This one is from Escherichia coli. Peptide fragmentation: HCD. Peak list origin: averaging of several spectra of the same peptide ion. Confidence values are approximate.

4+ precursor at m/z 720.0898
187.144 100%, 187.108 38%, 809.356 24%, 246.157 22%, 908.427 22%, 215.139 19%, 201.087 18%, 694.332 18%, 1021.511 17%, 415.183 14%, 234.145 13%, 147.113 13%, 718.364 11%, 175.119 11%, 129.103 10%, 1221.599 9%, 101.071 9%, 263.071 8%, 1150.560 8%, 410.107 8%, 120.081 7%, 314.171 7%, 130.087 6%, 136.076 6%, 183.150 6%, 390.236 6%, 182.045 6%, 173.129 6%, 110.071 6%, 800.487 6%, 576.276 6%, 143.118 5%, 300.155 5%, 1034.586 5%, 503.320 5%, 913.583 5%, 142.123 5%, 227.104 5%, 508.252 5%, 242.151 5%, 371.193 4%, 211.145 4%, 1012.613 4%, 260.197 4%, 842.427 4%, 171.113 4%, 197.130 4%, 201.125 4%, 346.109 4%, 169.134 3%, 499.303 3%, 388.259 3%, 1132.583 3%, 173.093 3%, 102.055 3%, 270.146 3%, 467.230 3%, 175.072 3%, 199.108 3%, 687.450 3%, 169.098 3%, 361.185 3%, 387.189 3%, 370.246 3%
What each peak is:
175.119,y1
246.157,y2
361.185,y3
508.252,y4
694.332,y5
809.356,y6
908.427,y7
1021.511,y8
1150.560,y9
1221.599,y10
300.155,int. VAE
314.171,int. AEL
415.183,int. DVAE
102.055,imm(E)
110.071,imm(H)
120.081,imm(F)
Suggested sequence: RHM[Oxidation]SGDIDNFPRDVAELVDWFDAR (0.85)
Intensity explained: 31% | Backbone bonds with an ion: 10 of 23 | Source protein: Luciferase-like monooxygenase (yhbW, P0ADV5) | Location: 126-149